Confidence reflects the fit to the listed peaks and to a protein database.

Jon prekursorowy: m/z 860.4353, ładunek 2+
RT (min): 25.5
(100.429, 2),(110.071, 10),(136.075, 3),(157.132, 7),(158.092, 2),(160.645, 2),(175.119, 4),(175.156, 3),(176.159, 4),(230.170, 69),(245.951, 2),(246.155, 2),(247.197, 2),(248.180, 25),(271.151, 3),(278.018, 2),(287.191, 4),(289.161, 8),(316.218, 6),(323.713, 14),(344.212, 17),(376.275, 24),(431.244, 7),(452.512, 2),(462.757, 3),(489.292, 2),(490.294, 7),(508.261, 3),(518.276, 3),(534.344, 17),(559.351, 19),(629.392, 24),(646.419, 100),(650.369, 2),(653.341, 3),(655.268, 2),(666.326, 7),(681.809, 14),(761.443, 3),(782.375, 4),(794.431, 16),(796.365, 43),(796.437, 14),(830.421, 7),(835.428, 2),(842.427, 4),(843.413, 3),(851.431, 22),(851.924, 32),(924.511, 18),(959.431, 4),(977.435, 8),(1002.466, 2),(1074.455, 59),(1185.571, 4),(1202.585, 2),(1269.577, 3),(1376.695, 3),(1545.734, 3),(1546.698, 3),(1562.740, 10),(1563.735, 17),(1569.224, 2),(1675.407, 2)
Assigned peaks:
m/z 376.28: y1
m/z 646.42: y3
m/z 761.44: y4
m/z 924.51: y5
m/z 462.76: y5++
m/z 287.19: b1
m/z 344.21: b2
m/z 431.24: b3
m/z 518.28: b4
m/z 796.37: b6
m/z 959.43: b7
m/z 1074.46: b8
m/z 629.39: y3-NH3
m/z 1185.57: y7-NH3
m/z 316.22: a2
m/z 851.43: precursor-H2O++
m/z 851.92: precursor-NH3++
m/z 271.15: internal-NR
m/z 136.08: immonium Y
m/z 230.17: tag ion
Peptide matches:
- [+229.1629]-GGSSYDYN[+0.9840]NRK[+229.1629] (prob. 99%)
Modifications: a TMT 6/10/11-plex tag on the N-terminus, deamidation on N8 and a TMT 6/10/11-plex tag on K11; Molecular formula: C68[13C]8H116N18[15N]2O25; Calculated mass: 1718.8630 Da; Matched intensity: 62%; Protein: RNA-binding protein, putative (PF3D7_1110400, Q8IIQ7); Residues: 1281-1291; Organism: Plasmodium falciparum; Neutral mass: 1718.856 Da; Order not shown by the fragments: Y5-D6, N9-R10

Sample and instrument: The sample comes from Plasmodium falciparum. Conditions of this sample: material: schizont-infected erythrocytes; genotype: PfAIP-2xFKBP-GFP with mCherry-FRB-BirA* ligase; extract: streptavidin enrichment of biotinylated proteins; method: TMT labelling, nanoLC-MS/MS Q Exactive Plus, positive DDA; mixed samples: rapalog-treated and untreated. The sample was digested using trypsin.